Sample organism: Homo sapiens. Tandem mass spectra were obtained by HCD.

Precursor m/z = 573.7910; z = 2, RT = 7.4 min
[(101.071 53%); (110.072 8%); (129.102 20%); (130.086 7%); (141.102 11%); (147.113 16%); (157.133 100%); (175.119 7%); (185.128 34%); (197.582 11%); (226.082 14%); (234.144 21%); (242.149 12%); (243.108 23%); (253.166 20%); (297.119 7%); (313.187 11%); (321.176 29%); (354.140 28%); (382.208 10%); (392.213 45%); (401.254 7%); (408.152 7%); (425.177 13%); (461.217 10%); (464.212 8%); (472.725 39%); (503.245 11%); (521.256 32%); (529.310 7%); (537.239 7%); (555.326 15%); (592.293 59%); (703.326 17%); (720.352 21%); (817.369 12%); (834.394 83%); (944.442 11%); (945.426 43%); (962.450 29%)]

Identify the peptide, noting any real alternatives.
#1 ALQNQAEASSK, firm

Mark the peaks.
157.133 → a2
834.394 → y8
592.293 → y6
101.071 → imm(Q)
392.213 → y4
945.426 → y9-NH3
472.725 → y9-H2O 2+
185.128 → b2
521.256 → y5
321.176 → y3
962.450 → y9
243.108 → internal QN
720.352 → y7
234.144 → y2
129.102 → y1-H2O
703.326 → y7-NH3
147.113 → y1
817.369 → y8-NH3
242.149 → internal LQ
503.245 → y5-H2O
944.442 → y9-H2O
313.187 → b3
130.086 → y1-NH3

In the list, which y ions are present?
y1, y2, y3, y4, y5, y6, y7, y8 and y9.

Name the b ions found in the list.
b2 and b3.